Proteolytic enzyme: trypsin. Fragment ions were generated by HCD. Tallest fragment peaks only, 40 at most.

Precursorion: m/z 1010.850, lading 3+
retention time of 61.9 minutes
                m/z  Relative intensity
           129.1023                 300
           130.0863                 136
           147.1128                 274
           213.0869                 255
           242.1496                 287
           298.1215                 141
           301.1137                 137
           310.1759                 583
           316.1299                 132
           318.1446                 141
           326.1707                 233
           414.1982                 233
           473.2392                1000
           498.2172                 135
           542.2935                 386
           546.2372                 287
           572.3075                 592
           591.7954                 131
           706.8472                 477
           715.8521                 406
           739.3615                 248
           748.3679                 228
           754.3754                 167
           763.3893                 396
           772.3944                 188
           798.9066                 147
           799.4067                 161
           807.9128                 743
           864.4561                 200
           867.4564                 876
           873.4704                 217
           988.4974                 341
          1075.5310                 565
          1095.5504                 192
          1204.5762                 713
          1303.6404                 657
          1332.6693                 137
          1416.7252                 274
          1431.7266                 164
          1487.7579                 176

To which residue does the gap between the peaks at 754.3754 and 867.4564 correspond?
Observed difference: 113.0810. Matching residue: leucine or isoleucine (L/I). Residue mass: 113.0841.

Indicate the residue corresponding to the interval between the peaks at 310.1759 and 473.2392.
A difference of 163.0633 is observed; it matches tyrosine (Y), residue mass 163.0633.

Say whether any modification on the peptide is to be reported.
None to report.

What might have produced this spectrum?
KLQGDPDLPMSFTLAIVESDSTIVYYK (confidence 99%)

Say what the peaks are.
129.1023 (y1-H2O), 130.0863 (y1-NH3), 147.1128 (y1), 213.0869 (internal DP), 242.1496 (internal LQ), 298.1215 (internal PMS-H2O), 301.1137 (internal QGD), 310.1759 (y2), 316.1299 (internal PMS), 326.1707 (internal PDL), 414.1982 (internal LQGD), 473.2392 (y3), 542.2935 (b5), 572.3075 (y4), 591.7954 (b11++), 706.8472 (b13-H2O++), 715.8521 (b13++), 754.3754 (b7), 763.3893 (b14-H2O++), 772.3944 (b14++), 798.9066 (b15-H2O++), 799.4067 (b15-NH3++), 807.9128 (b15++), 864.4561 (b16++), 867.4564 (b8), 873.4704 (y7), 988.4974 (y8), 1075.5310 (y9), 1095.5504 (b10), 1204.5762 (y10), 1303.6404 (y11), 1416.7252 (y12), 1487.7579 (y13)

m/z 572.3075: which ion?
The identity of the m/z 572.3075 peak is y4: the last 4 residues (VYYK), charge 1+.